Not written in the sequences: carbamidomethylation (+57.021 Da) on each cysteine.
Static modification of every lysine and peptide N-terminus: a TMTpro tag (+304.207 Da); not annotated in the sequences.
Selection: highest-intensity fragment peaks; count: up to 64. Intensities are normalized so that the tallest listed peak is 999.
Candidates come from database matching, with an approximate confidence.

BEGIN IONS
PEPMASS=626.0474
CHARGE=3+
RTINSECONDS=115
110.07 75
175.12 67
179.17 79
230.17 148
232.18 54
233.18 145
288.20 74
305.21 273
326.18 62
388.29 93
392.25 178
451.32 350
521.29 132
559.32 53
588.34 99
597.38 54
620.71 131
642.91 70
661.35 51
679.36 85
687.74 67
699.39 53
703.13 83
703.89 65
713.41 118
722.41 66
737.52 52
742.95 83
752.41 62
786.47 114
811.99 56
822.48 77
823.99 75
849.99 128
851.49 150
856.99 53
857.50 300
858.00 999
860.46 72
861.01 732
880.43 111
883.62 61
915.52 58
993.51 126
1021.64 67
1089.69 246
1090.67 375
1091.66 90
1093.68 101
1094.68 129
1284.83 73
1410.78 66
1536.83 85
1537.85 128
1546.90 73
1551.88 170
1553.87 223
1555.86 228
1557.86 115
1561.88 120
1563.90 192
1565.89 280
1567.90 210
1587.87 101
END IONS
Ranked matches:
  SEASSNLKK - 99%
Theoretical neutral mass: 1875.1247 Da; Share of listed intensity explained: 19%; Bond coverage: 7 of 8; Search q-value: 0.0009; Protein: Inverted formin-2 (INF2, Q27J81); Location: 838-846; Protein's organism: Homo sapiens; Neutral mass: 1875.120 Da; Residues the ladder does not order: S5-N6
Explained peaks: 451.32 -> y_1 | 305.21 -> cleaved tag | 392.25 -> b_1 | 521.29 -> b_2 | 993.51 -> b_7 | 713.41 -> b_8²⁺ | 880.43 -> b_6 | 679.36 -> b_4 | 742.95 -> y_8²⁺ | 1284.83 -> y_6 | 642.91 -> y_6²⁺ | 883.62 -> y_2 | 661.35 -> b_4-H2O

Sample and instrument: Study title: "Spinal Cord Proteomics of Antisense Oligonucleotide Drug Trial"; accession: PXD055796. The sample was prepared from Homo sapiens. The protease used was trypsin. Instrument: Orbitrap Astral, HCD.